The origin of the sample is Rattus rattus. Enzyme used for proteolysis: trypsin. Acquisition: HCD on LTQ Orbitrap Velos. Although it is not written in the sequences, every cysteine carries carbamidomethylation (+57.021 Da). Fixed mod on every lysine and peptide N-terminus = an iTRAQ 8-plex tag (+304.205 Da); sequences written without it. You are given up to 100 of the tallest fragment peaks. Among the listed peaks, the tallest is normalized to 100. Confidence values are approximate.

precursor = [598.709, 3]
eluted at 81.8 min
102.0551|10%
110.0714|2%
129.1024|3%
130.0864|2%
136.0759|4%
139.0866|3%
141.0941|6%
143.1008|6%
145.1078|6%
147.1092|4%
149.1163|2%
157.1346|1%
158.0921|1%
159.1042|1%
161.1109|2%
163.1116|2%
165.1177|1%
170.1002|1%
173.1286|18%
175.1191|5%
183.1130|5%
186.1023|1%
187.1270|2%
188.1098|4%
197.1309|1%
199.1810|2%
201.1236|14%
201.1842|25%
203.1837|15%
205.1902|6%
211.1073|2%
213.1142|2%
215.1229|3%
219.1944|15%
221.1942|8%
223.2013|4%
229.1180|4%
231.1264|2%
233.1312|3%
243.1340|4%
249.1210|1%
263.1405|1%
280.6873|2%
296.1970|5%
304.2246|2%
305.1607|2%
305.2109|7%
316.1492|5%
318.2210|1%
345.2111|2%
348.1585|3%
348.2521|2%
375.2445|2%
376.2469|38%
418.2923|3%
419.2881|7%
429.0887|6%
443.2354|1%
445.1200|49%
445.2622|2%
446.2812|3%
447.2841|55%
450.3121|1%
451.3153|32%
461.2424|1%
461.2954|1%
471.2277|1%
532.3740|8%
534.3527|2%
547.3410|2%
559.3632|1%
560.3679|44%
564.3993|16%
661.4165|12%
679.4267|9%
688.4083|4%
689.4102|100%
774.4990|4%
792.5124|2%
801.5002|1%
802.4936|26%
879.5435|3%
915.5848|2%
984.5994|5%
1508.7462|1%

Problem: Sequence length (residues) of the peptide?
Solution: Residues: 11.

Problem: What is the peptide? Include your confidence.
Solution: AALELLSLDLK (firm)

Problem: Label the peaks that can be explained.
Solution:
451.3153 → y1
564.3993 → y2
679.4267 → y3
792.5124 → y4
879.5435 → y5
376.2469 → b1
447.2841 → b2
560.3679 → b3
689.4102 → b4
802.4936 → b5
915.5848 → b6
661.4165 → y3-H2O
774.4990 → y4-H2O
984.5994 → b7-H2O
348.2521 → a1
419.2881 → a2
532.3740 → a3
173.1286 → int. LS-CO
183.1130 → int. LS-H2O
201.1236 → int. LS
229.1180 → int. LD
243.1340 → int. LE
316.1492 → int. SLD
102.0551 → Imm-E
305.2109 → whole tag